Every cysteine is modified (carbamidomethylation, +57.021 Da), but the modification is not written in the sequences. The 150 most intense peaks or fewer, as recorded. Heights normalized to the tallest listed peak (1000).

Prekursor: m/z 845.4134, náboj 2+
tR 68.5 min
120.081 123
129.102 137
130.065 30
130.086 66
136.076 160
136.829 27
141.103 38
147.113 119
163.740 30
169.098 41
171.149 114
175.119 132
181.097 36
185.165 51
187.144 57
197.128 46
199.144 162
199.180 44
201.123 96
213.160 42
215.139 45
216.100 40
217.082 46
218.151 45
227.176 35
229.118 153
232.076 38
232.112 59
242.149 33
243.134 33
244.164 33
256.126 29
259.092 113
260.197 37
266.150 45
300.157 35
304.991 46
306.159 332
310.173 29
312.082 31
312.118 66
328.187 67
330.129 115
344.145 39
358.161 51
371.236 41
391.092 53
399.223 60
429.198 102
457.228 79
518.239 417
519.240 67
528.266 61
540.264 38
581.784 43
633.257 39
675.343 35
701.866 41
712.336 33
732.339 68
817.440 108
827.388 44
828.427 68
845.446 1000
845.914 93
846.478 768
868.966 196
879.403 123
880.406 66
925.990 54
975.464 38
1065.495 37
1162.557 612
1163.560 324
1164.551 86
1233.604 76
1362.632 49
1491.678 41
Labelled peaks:
ion	m/z
y1	175.119
y2	306.159
y4	518.239
y5	633.257
y6	732.339
y7	879.403
y9	1065.495
y10	1162.557
y10²⁺	581.784
y11	1233.604
y12	1362.632
y13	1491.678
b2	199.144
b3	328.187
b4	457.228
b5	528.266
b3-H2O	310.173
a2	171.149
int(AP-CO)	141.103
int(AP)	169.098
int(VE-CO)	201.123
int(VE)	229.118
int(EE)	259.092
int(EEA-H2O)	312.118
int(EEA)	330.129
int(VEE)	358.161
int(VEEA)	429.198
Imm-F	120.081
y4 iso1	519.240
y7 iso1	880.406
y10 iso1	1163.560
Match: VVEEAPSVFVDPDMR - 99%
PTMs: none
Formula: C74H116N18O25S
Calculated monoisotopic mass: 1688.8080 Da
Explained intensity: 47%
Backbone bonds with an ion: 11 of 14
Observed mass: 1688.812 Da

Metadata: The protease used was trypsin. Fragmentation by HCD; spectra measured on Q Exactive HF-X.